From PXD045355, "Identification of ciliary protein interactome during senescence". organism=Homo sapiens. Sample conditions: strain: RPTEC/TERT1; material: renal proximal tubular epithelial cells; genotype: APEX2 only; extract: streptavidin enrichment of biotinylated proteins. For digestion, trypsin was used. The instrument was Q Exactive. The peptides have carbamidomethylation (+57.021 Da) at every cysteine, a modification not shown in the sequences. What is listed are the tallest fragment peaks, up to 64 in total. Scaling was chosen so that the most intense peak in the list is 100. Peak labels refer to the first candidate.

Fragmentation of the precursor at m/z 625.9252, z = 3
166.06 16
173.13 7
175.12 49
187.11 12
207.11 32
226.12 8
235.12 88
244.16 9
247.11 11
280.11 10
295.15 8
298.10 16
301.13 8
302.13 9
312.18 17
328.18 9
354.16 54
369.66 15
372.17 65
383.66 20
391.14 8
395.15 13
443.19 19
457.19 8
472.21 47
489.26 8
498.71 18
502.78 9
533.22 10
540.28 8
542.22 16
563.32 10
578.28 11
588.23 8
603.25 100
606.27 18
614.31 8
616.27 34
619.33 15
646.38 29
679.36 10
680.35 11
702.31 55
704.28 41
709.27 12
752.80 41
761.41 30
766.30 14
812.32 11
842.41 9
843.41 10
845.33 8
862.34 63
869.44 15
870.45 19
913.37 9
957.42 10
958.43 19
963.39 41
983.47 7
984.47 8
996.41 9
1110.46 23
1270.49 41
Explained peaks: 603.25 [y4], 235.12 [internal HP], 372.17 [b3], 862.34 [y6], 702.31 [y5], 354.16 [b3-H2O], 175.12 [y1], 472.21 [y3], 752.80 [y11++], 963.39 [y7], 704.28 [y10++], 1270.49 [y9], 207.11 [a2], 1110.46 [y8], 383.66 [b6++], 606.27 [b5], 498.71 [b8-H2O++], 312.18 [y2], 298.10 [internal HC], 542.22 [internal PHCF], 766.30 [b6], 395.15 [internal PHC], 578.28 [a5], 812.32 [y12-H2O++], 996.41 [b8-H2O], 302.13 [y4++], 913.37 [b7], 457.19 [b7++], 295.15 [y2-NH3], 845.33 [y6-NH3], 301.13 [internal YH]
Likeliest peptide: AYHPHCFTCVMCHR
Probability correct: 99%
Close rivals: -
Mods: only the fixed ones
Theoretical neutral mass: 1874.7586 Da
Matched intensity: 69%
Protein match: Lipoma-preferred partner (LPP, Q93052)
Location: 494-507
Protein's organism: Homo sapiens
Observed mass: 1874.754 Da
Order not fixed by the main ion series: A1-H3
Likely interfering peptide: TARPNITDNKDGTITVR, charge 3, m/z 624.67; its peaks: 540.28 [b5], 646.38 [y6], 761.41 [y7], 869.44 [b8]